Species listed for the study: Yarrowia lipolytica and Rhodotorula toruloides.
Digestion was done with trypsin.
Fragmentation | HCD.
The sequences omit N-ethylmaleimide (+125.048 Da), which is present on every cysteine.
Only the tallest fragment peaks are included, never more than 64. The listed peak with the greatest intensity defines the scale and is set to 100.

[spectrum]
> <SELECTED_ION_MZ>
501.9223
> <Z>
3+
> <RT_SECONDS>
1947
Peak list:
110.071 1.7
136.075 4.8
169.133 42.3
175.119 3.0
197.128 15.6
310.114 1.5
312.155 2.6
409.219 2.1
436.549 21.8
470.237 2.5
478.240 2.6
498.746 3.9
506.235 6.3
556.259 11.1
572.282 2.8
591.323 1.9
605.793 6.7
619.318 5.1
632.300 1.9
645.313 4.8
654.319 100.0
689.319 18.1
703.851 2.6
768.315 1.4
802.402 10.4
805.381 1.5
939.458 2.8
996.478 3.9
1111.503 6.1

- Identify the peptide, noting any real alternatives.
  PVPVDGHLGEAQER
Match confidence: 0.99

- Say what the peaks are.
  654.319 is y12^2+, 169.133 is a2, 436.549 is y12^3+, 689.319 is y6, 197.128 is b2, 556.259 is y10^2+, 802.402 is y7, 605.793 is y11^2+, 506.235 is internal PVDGH, 1111.503 is y10, 619.318 is internal PVDGHL, 645.313 is y12-18^2+, 498.746 is y9^2+, 996.478 is y9, 175.119 is y1, 939.458 is y8, 312.155 is internal PVD, 703.851 is y13^2+, 470.237 is y8^2+, 632.300 is y5, 110.071 is H immonium, 310.114 is internal DGH